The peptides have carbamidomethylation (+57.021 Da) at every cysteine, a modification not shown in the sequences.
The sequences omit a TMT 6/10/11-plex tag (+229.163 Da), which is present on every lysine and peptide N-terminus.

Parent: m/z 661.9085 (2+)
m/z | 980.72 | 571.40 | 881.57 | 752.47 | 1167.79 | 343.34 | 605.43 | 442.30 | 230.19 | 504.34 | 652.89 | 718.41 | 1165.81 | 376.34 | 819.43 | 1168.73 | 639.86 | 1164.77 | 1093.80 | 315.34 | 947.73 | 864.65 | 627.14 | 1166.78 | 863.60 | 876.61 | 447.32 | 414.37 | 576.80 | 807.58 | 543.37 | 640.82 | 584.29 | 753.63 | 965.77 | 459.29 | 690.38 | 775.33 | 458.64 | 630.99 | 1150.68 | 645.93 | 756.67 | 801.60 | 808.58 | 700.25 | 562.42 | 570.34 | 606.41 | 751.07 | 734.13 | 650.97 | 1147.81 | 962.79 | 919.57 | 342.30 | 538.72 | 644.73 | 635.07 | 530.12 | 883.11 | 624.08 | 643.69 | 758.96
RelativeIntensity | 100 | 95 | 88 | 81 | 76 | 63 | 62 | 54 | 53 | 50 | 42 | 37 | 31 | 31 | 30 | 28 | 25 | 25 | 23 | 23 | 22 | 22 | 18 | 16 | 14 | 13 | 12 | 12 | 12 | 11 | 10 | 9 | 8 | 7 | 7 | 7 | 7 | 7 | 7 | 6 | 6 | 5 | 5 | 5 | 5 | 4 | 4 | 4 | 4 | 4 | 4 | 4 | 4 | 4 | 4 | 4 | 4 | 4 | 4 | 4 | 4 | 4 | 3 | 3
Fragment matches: {"980.72": "y7+", "571.40": "b3+", "881.57": "y6+", "752.47": "y5+", "343.34": "b1+", "605.43": "y4+", "442.30": "b2+", "504.34": "y3+", "652.89": "precursor-H2O++", "718.41": "b4+", "376.34": "y1+", "819.43": "b5+", "315.34": "a1+", "947.73": "b7+", "863.60": "y6-H2O+", "876.61": "b6+", "447.32": "y2+", "414.37": "a2+", "543.37": "a3+", "753.63": "y5+ iso1", "801.60": "b5-H2O+", "606.41": "y4+ iso1", "919.57": "a7+"}
Best match: LVEFTGAK - 99%
Modified residues: only the fixed ones
Formula: C56[13C]8H105N11[15N]2O16
Error: +1.0 ppm
Matched intensity: 64%
Bonds covered: 7 of 7
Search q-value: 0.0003
Precursor neutral mass: 1321.802 Da

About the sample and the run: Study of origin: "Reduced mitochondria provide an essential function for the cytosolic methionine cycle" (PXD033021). Sample organism: Paratrimastix pyriformis. The sample: material: cells; tmt channels: differential centrifugation subcellular fractions (LOPIT). enzyme=trypsin. The mass spectrometer used was Orbitrap Fusion, with CID as the fragmentation method. Fragment tolerance: 0.5 m/z.